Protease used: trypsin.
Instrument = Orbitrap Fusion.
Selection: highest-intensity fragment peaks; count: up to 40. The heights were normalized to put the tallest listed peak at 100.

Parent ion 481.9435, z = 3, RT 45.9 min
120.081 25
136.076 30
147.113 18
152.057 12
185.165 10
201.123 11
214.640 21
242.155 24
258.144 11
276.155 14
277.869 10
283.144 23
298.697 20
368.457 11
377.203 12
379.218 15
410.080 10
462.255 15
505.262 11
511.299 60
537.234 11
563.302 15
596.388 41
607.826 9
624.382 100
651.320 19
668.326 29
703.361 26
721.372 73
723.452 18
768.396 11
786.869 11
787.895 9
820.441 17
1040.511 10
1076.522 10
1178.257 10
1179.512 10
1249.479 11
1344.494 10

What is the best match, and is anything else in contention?
1) TGRPVLVGTTSVEK 99%

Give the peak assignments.
147.113  y1
258.144  y2-H2O
276.155  y2
462.255  y4
511.299  b5
563.302  y5
596.388  a6
624.382  b6
703.361  y7-H2O
721.372  y7
723.452  b7
820.441  y8

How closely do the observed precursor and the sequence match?
Expected m/z 481.9437; deviation -0.4 ppm.

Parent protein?
Protein translocase subunit SecA (CHLRE_12g517900v5, A0A2K3D3X9), residues 497 to 510.

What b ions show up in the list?
b5, b6 and b7.

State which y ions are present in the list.
y1, y2, y4, y5, y7 and y8.